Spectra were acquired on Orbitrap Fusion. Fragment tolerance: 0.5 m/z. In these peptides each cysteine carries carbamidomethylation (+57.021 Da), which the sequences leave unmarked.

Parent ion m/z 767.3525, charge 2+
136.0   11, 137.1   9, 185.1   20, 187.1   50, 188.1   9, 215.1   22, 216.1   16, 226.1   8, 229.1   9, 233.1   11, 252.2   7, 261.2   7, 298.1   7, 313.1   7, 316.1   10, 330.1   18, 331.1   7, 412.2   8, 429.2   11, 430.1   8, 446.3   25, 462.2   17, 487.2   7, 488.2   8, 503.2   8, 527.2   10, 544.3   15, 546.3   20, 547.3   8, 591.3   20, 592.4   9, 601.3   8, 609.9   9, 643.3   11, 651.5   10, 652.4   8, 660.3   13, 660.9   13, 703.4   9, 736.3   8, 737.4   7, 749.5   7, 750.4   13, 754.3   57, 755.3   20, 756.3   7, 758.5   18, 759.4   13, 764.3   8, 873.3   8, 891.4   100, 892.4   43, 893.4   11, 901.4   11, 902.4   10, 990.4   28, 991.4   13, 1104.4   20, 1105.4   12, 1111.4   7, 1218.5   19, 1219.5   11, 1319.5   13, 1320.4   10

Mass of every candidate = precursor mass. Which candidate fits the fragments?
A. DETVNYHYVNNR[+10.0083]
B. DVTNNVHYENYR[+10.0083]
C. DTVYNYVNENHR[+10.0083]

Candidate B.

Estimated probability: 0.99
Peaks accounted for:
imm. Y	136.0
y1	185.1
a2	187.1
b2	215.1
b3-H2O	298.1
b3	316.1
y2-H2O	330.1
b4-H2O	412.2
b4	430.1
y6 2+	446.3
y3	462.2
b5-NH3	527.2
b5	544.3
y4	591.3
y4 13C	592.4
y9 2+	609.9
b6	643.3
y10 2+	660.3
y5-H2O	736.3
y5	754.3
y5 13C	755.3
precursor-H2O 2+	758.5
y6	891.4
y6 13C	892.4
y7	990.4
y7 13C	991.4
y8	1104.4
y8 13C	1105.4
y9	1218.5
y9 13C	1219.5
y10	1319.5
y10 13C	1320.4